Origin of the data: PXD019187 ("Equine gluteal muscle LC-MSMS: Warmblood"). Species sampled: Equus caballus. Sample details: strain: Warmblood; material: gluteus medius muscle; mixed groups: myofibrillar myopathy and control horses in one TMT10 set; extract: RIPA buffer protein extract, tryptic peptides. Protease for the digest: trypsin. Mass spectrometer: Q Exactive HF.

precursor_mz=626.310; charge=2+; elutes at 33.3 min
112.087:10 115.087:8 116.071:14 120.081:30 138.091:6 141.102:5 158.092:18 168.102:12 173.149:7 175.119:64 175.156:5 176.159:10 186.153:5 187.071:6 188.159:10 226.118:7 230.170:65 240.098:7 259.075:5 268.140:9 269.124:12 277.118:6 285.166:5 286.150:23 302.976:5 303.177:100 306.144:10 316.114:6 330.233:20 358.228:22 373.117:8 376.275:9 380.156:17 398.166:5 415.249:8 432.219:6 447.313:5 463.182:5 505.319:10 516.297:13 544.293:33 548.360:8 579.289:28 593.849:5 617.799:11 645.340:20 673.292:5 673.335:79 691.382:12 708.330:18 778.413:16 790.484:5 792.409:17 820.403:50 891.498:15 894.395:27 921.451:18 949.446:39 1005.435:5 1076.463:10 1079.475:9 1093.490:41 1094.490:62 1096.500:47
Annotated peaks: 112.087 -> Imm-R-NH3, 120.081 -> Imm-F, 158.092 -> y1-NH3, 175.119 -> y1, 187.071 -> GE internal, 230.170 -> intact tag, 277.118 -> EF internal, 285.166 -> y2-H2O, 286.150 -> y2-NH3, 303.177 -> y2, 316.114 -> GEE internal, 330.233 -> a1, 358.228 -> b1, 415.249 -> b2, 432.219 -> y3, 463.182 -> GEEF internal, 516.297 -> a3, 544.293 -> b3, 579.289 -> y4, 617.799 -> precursor-NH3++, 645.340 -> a4, 673.335 -> b4, 708.330 -> y5, 792.409 -> a5, 820.403 -> b5, 894.395 -> y7, 921.451 -> a6, 949.446 -> b6
Potential peptides:
  [+229.1629]-QGEEFEQR: very high
PTMs: a TMT 6/10/11-plex tag on the N-terminus; Calculated monoisotopic mass: 1250.6094 Da; Bonds covered: 7 of 7; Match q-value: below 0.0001; Precursor neutral mass: 1250.605 Da; Stretches of unproven order: none